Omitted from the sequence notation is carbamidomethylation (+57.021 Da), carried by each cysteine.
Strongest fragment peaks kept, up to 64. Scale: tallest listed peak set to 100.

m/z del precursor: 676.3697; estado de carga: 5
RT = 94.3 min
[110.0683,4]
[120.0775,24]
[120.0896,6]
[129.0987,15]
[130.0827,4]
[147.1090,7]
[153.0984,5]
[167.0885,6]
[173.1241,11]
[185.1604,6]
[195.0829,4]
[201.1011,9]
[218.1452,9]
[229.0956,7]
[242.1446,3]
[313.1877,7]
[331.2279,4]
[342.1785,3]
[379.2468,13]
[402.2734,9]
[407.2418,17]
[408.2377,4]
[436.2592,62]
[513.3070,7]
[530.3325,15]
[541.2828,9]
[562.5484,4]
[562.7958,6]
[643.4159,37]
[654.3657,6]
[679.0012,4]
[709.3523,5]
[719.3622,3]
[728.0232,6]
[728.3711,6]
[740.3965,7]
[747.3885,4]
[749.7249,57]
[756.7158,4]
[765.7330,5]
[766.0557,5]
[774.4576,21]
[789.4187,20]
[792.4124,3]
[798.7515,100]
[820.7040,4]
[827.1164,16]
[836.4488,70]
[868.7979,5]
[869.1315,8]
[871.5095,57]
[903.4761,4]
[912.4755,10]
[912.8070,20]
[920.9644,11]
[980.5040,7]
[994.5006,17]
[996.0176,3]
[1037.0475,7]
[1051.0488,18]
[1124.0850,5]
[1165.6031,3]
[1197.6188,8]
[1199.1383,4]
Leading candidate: VLGHPKPEELNSRRVEFEEFLPMLQAIAK
Match confidence: 90%
Also possible: none
Modifications: none
Formula: C153H245N41O43S
Calculated mass: 3376.7966 Da
Mass error: +4.6 ppm
Backbone bonds with an ion: 8 of 28
Fragment assignments: int(LQA) 313.1877, a4 379.2468, y4 402.2734, b4 407.2418, y8^2+ 436.2592, y5-17 513.3070, y5 530.3325, int(PMLQA) 541.2828, y6 643.4159, int(PMLQAI) 654.3657, b19^3+ 749.7249, y7 774.4576, b20^3+ 798.7515, b21^3+ 836.4488, b22^3+ 868.7979, b22^3+ isotope 869.1315, y8 871.5095, b23^3+ 912.4755, b23^3+ isotope 912.8070, b18-17^2+ 1051.0488, b19^2+ 1124.0850, b20^2+ 1197.6188

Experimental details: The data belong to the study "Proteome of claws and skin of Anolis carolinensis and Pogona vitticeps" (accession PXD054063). The study's record names Anolis carolinensis and Pogona vitticeps. Proteolysis was carried out with trypsin. The instrument in this experiment was Orbitrap Exploris 480; ions were fragmented by HCD.